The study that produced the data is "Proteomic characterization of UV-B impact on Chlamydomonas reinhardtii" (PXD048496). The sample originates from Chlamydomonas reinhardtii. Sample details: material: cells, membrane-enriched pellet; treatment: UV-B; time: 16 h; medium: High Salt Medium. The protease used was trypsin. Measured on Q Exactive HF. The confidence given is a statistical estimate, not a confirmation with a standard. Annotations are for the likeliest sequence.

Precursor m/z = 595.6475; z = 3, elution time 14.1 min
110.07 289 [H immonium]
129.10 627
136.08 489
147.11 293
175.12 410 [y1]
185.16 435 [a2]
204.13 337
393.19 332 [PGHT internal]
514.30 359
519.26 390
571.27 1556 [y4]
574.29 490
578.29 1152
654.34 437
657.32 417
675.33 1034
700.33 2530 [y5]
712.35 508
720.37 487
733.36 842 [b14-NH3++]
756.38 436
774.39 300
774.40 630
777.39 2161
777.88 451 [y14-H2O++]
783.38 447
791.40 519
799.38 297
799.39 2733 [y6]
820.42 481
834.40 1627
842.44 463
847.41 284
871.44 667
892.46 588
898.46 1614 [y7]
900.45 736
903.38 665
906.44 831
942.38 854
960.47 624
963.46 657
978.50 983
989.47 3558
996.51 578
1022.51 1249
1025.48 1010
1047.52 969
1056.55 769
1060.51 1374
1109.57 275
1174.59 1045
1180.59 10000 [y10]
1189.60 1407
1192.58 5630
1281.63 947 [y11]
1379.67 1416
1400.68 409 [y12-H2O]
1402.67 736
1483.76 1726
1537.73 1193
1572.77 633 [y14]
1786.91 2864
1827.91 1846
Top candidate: VLPGHTPGQVVEHMQR, probability 99%
Mods: none; Molecular formula: C77H125N25O22S; Error: +3.1 ppm; Share of listed intensity explained: 32%; Bonds covered: 8 of 15; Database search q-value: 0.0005